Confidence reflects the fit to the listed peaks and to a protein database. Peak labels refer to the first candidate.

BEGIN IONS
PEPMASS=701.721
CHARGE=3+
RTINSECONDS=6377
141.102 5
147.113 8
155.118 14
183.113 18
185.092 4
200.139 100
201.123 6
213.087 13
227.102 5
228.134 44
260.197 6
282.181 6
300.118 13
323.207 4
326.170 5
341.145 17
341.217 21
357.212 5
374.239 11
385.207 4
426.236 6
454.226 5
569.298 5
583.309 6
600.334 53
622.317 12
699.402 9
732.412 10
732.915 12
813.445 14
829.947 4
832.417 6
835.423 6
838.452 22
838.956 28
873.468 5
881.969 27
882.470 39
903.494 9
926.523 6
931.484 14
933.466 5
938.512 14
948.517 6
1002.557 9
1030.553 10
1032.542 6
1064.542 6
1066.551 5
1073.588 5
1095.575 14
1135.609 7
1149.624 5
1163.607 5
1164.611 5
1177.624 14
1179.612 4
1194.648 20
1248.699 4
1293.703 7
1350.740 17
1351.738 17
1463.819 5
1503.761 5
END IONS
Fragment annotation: no assignments
Proposed sequence: no reliable match

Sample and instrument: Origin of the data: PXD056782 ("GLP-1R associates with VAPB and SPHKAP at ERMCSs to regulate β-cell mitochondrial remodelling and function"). Derived from Rattus norvegicus. Sample conditions: material: beta cell line (insulinoma cells); extract: anti-FLAG co-immunoprecipitate, on-bead tryptic digest. Digestion: trypsin. Spectra were recorded on Q Exactive using HCD fragmentation.